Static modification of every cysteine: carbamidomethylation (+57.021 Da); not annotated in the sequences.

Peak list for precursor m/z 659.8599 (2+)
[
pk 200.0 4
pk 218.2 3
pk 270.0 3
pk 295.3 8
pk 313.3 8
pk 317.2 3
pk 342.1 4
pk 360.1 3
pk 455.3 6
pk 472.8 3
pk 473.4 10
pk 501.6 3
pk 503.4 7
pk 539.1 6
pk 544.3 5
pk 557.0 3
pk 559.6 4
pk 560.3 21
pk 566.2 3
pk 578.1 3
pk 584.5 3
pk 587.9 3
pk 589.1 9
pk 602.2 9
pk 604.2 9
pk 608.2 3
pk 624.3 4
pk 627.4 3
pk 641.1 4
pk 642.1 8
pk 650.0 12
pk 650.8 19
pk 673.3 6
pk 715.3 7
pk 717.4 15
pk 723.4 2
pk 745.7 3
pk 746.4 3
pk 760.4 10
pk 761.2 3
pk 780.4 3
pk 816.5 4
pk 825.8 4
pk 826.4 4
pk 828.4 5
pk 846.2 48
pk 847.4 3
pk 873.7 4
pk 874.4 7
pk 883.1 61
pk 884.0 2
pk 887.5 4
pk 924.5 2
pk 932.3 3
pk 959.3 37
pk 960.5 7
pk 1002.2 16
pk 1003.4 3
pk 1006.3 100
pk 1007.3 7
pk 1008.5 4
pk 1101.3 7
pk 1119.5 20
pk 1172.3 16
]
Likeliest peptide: SGSKIEITADVAK
Estimated probability: 90%
Competing matches: none found
Mods: none | Formula: C56H99N15O21 | Calculated monoisotopic mass: 1317.7140 Da | Bonds covered: 10 of 12 | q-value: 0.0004 | Organism: Trichococcus patagoniensis | Order not shown by the fragments: S1-S3
Peak annotations: [(846.2, "y(8)"), (959.3, "y(9)"), (650.8, "precursor-H2O^2"), (1002.2, "b(10)"), (1172.3, "b(12)"), (717.4, "y(7)"), (473.4, "b(5)"), (604.2, "y(6)"), (602.2, "b(6)"), (960.5, "y(9) isotope"), (715.3, "b(7)"), (544.3, "y(10)^2"), (828.4, "y(8)-H2O"), (342.1, "b(4)-H2O"), (816.5, "b(8)"), (200.0, "y(2)-H2O"), (887.5, "b(9)"), (360.1, "b(4)"), (317.2, "y(3)"), (1003.4, "b(10) isotope"), (847.4, "y(8) isotope"), (218.2, "y(2)")]

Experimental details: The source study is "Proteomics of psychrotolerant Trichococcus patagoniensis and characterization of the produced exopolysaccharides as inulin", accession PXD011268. The sample was sourced from Trichococcus patagoniensis. Cleavage enzyme: trypsin. Acquisition: CID on LTQ Orbitrap. Fragment masses are of low resolution, good to about 0.5 m/z.